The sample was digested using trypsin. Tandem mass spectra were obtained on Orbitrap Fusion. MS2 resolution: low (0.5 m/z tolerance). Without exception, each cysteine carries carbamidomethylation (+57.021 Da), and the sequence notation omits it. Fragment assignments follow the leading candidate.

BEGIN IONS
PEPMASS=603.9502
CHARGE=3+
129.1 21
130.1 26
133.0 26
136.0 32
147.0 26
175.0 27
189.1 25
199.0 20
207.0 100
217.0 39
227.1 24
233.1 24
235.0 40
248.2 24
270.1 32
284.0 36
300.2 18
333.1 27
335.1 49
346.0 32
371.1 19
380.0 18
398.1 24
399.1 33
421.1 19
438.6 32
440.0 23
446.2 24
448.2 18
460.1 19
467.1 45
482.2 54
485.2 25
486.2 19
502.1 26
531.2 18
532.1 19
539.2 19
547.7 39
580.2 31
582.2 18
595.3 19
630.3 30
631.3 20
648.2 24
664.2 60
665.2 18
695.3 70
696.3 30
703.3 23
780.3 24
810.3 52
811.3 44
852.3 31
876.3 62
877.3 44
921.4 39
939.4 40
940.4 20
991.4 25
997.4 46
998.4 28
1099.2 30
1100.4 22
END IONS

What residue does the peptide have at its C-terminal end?
K, that is, lysine.

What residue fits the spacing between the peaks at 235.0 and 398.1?
With a residue mass of 163.1, tyrosine (Y) matches the gap of 163.1.

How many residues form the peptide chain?
It contains 16 residues.

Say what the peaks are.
{"y1": 147.0, "y2": 248.2, "y3": 335.1, "y4": 482.2, "y7": 695.3, "y8": 810.3, "y9": 939.4, "b2": 235.0, "b3": 398.1, "b4": 485.2, "y1-H2O": 129.1, "b2-H2O": 217.0, "b3-H2O": 380.0, "b4-H2O": 467.1, "b5-H2O": 580.2, "a2": 207.0, "imm Y": 136.0, "y7 iso1": 696.3, "y9 iso1": 940.4}

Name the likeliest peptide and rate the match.
  SFYSILCEDGGVFSTK (prob. 99%)

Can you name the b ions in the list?
b2, b3 and b4.

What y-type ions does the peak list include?
y1, y2, y3, y4, y7, y8 and y9.

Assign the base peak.
m/z 207.0 is due to a2, that is, the first 2 residues (SF), charge 1+, minus CO.

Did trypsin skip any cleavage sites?
Zero.